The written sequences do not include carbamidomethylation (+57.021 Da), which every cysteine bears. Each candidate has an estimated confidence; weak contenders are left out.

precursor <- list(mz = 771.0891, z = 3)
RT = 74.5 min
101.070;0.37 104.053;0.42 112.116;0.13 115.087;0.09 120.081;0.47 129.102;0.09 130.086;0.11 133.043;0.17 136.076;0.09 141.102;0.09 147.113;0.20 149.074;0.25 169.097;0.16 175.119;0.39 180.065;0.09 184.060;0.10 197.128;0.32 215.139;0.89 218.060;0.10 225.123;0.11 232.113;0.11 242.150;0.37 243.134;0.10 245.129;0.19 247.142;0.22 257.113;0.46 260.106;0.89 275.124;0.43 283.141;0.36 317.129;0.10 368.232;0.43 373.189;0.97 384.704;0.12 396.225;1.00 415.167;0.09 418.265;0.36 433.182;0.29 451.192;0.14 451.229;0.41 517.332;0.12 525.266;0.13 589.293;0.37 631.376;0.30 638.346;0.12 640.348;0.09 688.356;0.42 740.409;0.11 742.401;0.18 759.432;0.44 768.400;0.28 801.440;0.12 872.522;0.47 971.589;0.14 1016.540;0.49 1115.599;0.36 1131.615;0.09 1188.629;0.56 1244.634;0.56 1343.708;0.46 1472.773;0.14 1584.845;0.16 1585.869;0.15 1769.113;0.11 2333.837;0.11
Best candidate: EIPAGGLPFQIGCVIQNVGTLK
Confidence in the match: 99%
Modified residues: only the fixed ones | Theoretical neutral mass: 2310.2406 Da | Mass error: +2.1 ppm | Matched intensity: 43% | Bonds covered: 12 of 21 | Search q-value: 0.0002 | Protein match: Ion-translocating oxidoreductase complex subunit C (nqrA, S6A3L1) | Observed mass: 2310.245 Da
Fragment annotation:
- y1, 147.113
- y4, 418.265
- y5, 517.332
- y6, 631.376
- y7, 759.432
- y8, 872.522
- y9, 971.589
- y10, 1131.615
- y11, 1188.629
- b2, 243.134
- b6, 525.266
- b7, 638.346
- y1-H2O, 129.102
- y1-NH3, 130.086
- y7-NH3, 742.401
- b2-H2O, 225.123
- a2, 215.139
- internal PAGG, 283.141
- internal GCV, 317.129
- internal PFQ, 373.189
- internal PAGGL, 396.225
- immonium Q, 101.070
- immonium F, 120.081
- immonium C(cam), 133.043

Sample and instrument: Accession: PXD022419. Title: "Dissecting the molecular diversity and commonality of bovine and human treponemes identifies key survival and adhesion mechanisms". Experimental condition: organism: Treponema pedis; material: cell pellet. Digest: trypsin. Instrument of acquisition: Q Exactive.